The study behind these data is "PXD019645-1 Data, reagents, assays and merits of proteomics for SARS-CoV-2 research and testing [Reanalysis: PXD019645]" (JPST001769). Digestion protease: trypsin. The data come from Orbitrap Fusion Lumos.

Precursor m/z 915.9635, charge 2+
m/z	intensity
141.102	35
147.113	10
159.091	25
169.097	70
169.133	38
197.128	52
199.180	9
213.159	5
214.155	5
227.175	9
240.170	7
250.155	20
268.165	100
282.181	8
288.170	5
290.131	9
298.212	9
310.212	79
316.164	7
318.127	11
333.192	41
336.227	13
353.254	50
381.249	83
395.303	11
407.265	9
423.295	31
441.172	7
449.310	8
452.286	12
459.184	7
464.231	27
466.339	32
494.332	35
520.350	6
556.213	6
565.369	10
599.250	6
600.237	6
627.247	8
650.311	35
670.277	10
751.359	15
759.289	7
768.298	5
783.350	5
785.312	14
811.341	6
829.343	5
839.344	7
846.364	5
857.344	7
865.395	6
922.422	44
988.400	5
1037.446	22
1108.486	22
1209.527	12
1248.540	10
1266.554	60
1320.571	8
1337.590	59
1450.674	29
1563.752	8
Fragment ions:
147.113 → y1 +K
333.192 → y2 +W
464.231 → y3 +M
650.311 → y4 +W
751.359 → y5 +T
865.395 → y6 +N
922.422 → y7 +G
1037.446 → y8 +D
1108.486 → y9 +A
1209.527 → y10 +T
1266.554 → y11 +G
1337.590 → y12 +A
1450.674 → y13 +L
1563.752 → y14 +L
169.097 → b2 +AP
268.165 → b3 +V
381.249 → b4 +L
494.332 → b5 +L
565.369 → b6 +A
316.164 → y2-NH3
1248.540 → y11-H2O
1320.571 → y12-NH3
250.155 → b3-H2O
141.102 → a2
240.170 → a3
353.254 → a4
466.339 → a5
169.133 → int PV-CO
197.128 → int PV
199.180 → int LL-CO
213.159 → int VL
227.175 → int LL
290.131 → int WM-CO
298.212 → int LLA
310.212 → int PVL
318.127 → int WM
423.295 → int PVLL
159.091 → W immonium
Proposed peptide: APVLLAGTADGNTWMWK
Confidence in the match: secure
Molecular formula: C84H127N21O23S; Monoisotopic mass: 1829.9134 Da; Mass error: -0.5 ppm; Share of listed intensity explained: 85%; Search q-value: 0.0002; Neutral mass: 1829.912 Da